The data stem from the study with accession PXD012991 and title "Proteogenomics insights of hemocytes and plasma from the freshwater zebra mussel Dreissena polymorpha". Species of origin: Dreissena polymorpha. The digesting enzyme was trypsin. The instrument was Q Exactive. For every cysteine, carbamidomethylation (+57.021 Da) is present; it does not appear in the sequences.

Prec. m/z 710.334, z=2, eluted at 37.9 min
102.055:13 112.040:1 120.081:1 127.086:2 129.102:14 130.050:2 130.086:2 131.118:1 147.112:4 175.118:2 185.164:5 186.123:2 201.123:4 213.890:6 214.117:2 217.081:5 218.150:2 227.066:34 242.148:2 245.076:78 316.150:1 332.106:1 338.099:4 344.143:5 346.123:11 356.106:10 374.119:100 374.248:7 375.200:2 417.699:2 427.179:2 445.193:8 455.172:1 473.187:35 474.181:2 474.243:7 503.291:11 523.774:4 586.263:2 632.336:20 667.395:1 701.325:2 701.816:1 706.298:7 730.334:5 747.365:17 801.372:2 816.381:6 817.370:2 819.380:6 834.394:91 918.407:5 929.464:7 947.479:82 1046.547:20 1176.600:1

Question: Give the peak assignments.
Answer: a1 = 102.055; y1-18 = 129.102; b1 = 130.050; y1-17 = 130.086; y1 = 147.112; y2-17 = 201.123; a2 = 217.081; y2 = 218.150; b2-18 = 227.066; b2 = 245.076; internal-ISD = 316.150; internal-SDE = 332.106; internal-DEV = 344.143; a3 = 346.123; b3-18 = 356.106; b3 = 374.119; y3 = 374.248; y7^2 = 417.699; a4 = 445.193; b4-18 = 455.172; b4 = 473.187; y8^2 = 474.243; y4 = 503.291; y9^2 = 523.774; y5 = 632.336; prec-18^2 = 701.325; prec-17^2 = 701.816; y6-17 = 730.334; y6 = 747.365; y7-18 = 816.381; y7-17 = 817.370; y7 = 834.394; y8-18 = 929.464; y8 = 947.479; y9 = 1046.547

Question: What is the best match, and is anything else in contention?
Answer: (ac)-SDEVISDEERAK
Confidence: very high
Alternative assignments: none found